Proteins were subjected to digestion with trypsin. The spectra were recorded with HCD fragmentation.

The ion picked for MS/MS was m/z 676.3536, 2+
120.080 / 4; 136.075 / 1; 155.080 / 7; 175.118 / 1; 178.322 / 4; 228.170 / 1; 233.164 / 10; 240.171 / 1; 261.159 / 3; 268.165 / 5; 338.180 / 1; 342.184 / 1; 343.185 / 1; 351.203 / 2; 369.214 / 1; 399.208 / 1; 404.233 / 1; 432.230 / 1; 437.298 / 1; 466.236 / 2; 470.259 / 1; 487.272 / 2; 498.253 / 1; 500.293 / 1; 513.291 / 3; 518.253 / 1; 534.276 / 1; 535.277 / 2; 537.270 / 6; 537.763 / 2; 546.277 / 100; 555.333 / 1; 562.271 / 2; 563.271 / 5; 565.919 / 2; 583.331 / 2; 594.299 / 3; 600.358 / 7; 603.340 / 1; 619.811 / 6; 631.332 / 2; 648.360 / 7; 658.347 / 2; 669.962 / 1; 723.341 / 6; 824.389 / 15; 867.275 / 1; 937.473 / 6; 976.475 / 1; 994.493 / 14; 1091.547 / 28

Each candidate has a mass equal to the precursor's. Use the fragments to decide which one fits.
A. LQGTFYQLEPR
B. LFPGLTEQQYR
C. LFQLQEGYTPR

Result: B, LFPGLTEQQYR. Matches among the b and y ions: 2 for A, 12 for B and 5 for C.

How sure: near certain
Peak annotations:
175.118  y1
338.180  y2
466.236  y3
594.299  y4
723.341  y5
824.389  y6
937.473  y7
994.493  y8
1091.547  y9
546.277  y9++
619.811  y10++
261.159  b2
976.475  y8-H2O
537.270  y9-H2O++
537.763  y9-NH3++
233.164  a2
155.080  internal PG
268.165  internal PGL
369.214  internal PGLT
498.253  internal PGLTE
120.080  Imm-F
136.075  Imm-Y